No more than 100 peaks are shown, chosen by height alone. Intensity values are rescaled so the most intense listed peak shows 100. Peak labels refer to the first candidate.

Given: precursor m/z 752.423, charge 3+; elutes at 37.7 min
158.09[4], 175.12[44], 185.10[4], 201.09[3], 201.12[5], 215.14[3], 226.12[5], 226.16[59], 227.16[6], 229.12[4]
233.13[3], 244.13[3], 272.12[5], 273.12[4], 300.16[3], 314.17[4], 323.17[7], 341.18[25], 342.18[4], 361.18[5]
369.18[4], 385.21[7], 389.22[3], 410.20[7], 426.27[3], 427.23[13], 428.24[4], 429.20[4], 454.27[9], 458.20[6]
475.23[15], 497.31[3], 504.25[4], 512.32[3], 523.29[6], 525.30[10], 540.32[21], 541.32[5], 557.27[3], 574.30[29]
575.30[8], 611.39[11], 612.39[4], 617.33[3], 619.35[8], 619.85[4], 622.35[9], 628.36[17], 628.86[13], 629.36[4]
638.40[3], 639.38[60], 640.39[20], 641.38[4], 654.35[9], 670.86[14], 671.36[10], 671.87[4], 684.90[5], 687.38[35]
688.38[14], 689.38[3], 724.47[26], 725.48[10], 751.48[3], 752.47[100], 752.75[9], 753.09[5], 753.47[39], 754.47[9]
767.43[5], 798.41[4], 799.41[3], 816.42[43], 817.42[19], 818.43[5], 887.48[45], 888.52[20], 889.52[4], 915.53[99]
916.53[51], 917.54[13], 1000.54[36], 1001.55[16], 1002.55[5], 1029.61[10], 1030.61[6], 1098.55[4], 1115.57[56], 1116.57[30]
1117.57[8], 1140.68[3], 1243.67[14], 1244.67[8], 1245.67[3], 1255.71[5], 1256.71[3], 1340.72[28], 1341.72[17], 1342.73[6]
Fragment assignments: y1 +R = 175.12, y3 +AD = 361.18, y4 +N = 475.23, y5 +V = 574.30, y6 +I = 687.38, y7 +E = 816.42, y9 +LA = 1000.54, y10 +D = 1115.57, y11 +K = 1243.67, y12 +P = 1340.72, y12^2+ = 670.86, b1 +(+27.99)-R = 185.10, b3 +IE = 427.23, b4 +I = 540.32, b5 +V = 639.38, b7 +LY = 915.53, b9 +PK = 1140.68, b10 +D = 1255.71, b10^2+ = 628.36, b11^2+ +L = 684.90, y1-NH3 = 158.09, y2-NH3 = 273.12, y4-NH3 = 458.20, y5-NH3 = 557.27, y7-H2O = 798.41, y10-NH3 = 1098.55, b3-NH3 = 410.20, b4-NH3 = 523.29, b10-H2O^2+ = 619.35, a4 = 512.32, a5 = 611.39, int AE = 201.09, int DL-CO = 201.12, int PK = 226.16, int DL = 229.12, int KD = 244.13, int DLA = 300.16, int LAE = 314.17, int PKD = 341.18, int YPK = 389.22, int DLAE = 429.20, int PKDL = 454.27, int YPKD = 504.25, int PKDLA = 525.30, int PKDLAE = 654.35, int PK 13C = 227.16, int PKD 13C = 342.18, b4 13C = 541.32, y5 13C = 575.30, a5 13C = 612.39, b10-H2O^2+ 13C = 619.85, b10^2+ 13C = 628.86, b10^2+ 13C2 = 629.36, b5 13C = 640.39, b5 13C2 = 641.38, y12^2+ 13C = 671.36, y12^2+ 13C2 = 671.87, y6 13C = 688.38, y6 13C2 = 689.38, y7-H2O 13C = 799.41, y7 13C = 817.42, y7 13C2 = 818.43, b7 13C = 916.53, b7 13C2 = 917.54, y9 13C = 1001.55, y9 13C2 = 1002.55, y10 13C = 1116.57, y10 13C2 = 1117.57, y11 13C = 1244.67, y11 13C2 = 1245.67, b10 13C = 1256.71, y12 13C = 1341.72, y12 13C2 = 1342.73
ID: (+27.99)-RIEIVLYPKDLAEIVNADR
Posterior probability: 0.90
Molecular formula: C101H167N27O31
Theoretical neutral mass: 2254.2321 Da
Bond coverage: 15 of 18
Organism: Nitrospira moscoviensis
Order not shown by the fragments: I2-E3, L6-Y7, A17-D18

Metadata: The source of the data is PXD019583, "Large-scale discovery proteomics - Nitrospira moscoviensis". The sample analysed here came from Nitrospira moscoviensis. Sample details: strain: M-1; genome: NZ_CP011801.1; material: cells; medium: NOB mineral salts medium with nitrite; setting: membrane bioreactor, steady state; extract: membrane protein fraction (DDM solubilised). The proteins underwent trypsin digestion. The peptides were measured on Q Exactive.